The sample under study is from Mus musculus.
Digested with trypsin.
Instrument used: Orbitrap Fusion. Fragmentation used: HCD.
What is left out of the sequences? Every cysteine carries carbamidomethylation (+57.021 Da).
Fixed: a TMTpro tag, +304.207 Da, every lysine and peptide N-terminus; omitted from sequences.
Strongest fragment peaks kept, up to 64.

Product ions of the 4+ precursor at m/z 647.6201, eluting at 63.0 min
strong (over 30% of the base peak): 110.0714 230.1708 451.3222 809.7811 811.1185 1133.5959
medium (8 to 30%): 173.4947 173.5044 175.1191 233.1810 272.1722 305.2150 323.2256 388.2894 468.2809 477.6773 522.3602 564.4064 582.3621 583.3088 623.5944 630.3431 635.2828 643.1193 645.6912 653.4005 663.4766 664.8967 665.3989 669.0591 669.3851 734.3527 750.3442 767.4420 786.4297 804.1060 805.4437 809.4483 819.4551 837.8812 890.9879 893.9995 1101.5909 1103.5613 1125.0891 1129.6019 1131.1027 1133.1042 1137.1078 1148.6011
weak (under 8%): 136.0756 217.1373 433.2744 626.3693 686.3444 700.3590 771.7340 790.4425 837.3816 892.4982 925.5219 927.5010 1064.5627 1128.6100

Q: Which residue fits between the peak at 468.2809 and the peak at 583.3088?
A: The separation is 115.0279, consistent with aspartate (D) at residue mass 115.0269.

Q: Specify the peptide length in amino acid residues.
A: 11 residues long.

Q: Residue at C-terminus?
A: Lysine [K].

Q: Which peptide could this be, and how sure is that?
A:
* YDKEDKENAMK (very high)

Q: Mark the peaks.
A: 136.0756 = imm(Y), 305.2150 = intact tag, 451.3222 = y1, 468.2809 = b1, 582.3621 = y2, 583.3088 = b2, 630.3431 = b5++, 643.1193 = precursor-H2O++++, 645.6912 = b8+++, 653.4005 = y3, 664.8967 = y6++, 665.3989 = y6++ isotope, 669.0591 = y9+++, 767.4420 = y4

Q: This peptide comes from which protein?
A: DNA (cytosine-5)-methyltransferase 1 (Dnmt1, P13864), residues 642 to 652.

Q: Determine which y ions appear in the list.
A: y1, y2, y3, y4, y6 and y9.